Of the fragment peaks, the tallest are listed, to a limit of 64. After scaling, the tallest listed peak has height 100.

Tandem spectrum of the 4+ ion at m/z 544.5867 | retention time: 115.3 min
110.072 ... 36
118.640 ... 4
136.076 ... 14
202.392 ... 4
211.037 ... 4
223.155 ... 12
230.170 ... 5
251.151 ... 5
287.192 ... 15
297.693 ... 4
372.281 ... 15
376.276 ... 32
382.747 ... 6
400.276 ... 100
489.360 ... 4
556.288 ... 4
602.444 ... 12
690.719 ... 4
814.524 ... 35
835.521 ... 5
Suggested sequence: [TMT6plex]-GLPPVAAYLHIPDIIK[TMT6plex]
Posterior probability: 90%
Modifications: a TMT 6/10/11-plex tag on the N-terminus and a TMT 6/10/11-plex tag on K16; Calculated mass: 2174.3233 Da; Precursor error: -2.6 ppm; Explained intensity: 91%; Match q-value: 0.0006; Protein's organism: Danio rerio; Precursor neutral mass: 2174.318 Da
Annotated peaks: 110.072 (H immonium), 136.076 (Y immonium), 223.155 (internal-LH-CO), 230.170 (whole tag), 251.151 (internal-LH), 287.192 (b1), 372.281 (a2), 376.276 (y1), 400.276 (b2), 489.360 (y2), 602.444 (y3), 814.524 (y5), 835.521 (b7)

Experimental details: Sampled organism(s): Danio rerio. Recorded for this sample: material: liver; time: 21 days exposure. Enzymatic digestion was performed using trypsin. MS/MS acquired on Q Exactive.